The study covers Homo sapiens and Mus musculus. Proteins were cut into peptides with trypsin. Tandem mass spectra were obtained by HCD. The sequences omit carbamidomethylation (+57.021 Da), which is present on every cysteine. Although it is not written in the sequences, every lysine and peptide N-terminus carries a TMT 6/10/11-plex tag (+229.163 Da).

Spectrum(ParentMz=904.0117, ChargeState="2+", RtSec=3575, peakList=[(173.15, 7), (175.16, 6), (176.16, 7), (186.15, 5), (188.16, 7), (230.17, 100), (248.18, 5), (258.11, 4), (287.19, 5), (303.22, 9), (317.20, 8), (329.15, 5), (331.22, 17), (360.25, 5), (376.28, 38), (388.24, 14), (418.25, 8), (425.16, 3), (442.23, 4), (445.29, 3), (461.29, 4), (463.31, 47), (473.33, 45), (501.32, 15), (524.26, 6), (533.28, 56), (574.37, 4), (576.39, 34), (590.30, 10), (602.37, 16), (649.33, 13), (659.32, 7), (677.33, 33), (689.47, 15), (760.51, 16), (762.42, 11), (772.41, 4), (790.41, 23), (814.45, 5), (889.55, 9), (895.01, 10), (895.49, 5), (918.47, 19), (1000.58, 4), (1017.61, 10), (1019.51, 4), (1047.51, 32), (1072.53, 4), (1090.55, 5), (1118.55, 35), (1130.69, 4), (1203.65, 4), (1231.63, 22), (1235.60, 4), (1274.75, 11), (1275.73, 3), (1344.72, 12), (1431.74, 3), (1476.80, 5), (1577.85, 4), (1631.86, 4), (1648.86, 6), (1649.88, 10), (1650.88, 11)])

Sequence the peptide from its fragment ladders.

A precursor at m/z 904.0117 with charge 2+ means a neutral mass of 1806.009 Da.

From the C-terminus, the y series, with water plus one proton (19.018) as its origin:
y1 376.28: +357.26 = K(+229.16)
y2 463.31: +87.03 = S
y3 576.39: +113.08 = L/I
y4 689.47: +113.08 = L/I
y5 760.51: +71.04 = A
y6 889.55: +129.04 = E
y7 1017.61: +128.06 = Q
y8 1130.69: +113.08 = L/I
y10 1274.75: +144.06 = a gap (could be G + S, in either order)
y12 1476.80: +202.05 = a gap (could be D + S, in either order)
Spacing between the final y ion and MH+: 330.22 = T with the terminal +229.16

b ions: N-terminus first, starting mass one proton (1.007):
b1 331.22: +330.21 = T with the terminal +229.16
b2 418.25: +87.03 = S
b3 533.28: +115.03 = D
b4 590.30: +57.02 = G
b5 677.33: +87.03 = S
b6 790.41: +113.08 = L/I
b7 918.47: +128.06 = Q
b8 1047.51: +129.04 = E
b9 1118.55: +71.04 = A
b10 1231.63: +113.08 = L/I
b11 1344.72: +113.09 = L/I
b12 1431.74: +87.02 = S
Interval from the last b ion to the full peptide (MH+ less H2O): 357.27 = K(+229.16)

TSDGSIQEAIISK is the matched peptide, and its calculated mass is 1806.014 Da. Caveat: nothing in these steps tells L from I.

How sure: 99%
Annotated peaks: y1 (376.28), y2 (463.31), y3 (576.39), y4 (689.47), y5 (760.51), y6 (889.55), y7 (1017.61), y8 (1130.69), y10 (1274.75), y12 (1476.80), b1 (331.22), b2 (418.25), b3 (533.28), b4 (590.30), b5 (677.33), b6 (790.41), b7 (918.47), b8 (1047.51), b9 (1118.55), b10 (1231.63), b11 (1344.72), b12 (1431.74), y2-H2O (445.29), y7-NH3 (1000.58), b5-H2O (659.32), b6-H2O (772.41), a1 (303.22), a5 (649.33), a6 (762.42), a8 (1019.51), a9 (1090.55), a10 (1203.65), prec-H2O++ (895.01), prec-NH3++ (895.49), internal QE (258.11), internal QEA (329.15), internal IQEA (442.23), intact tag (230.17)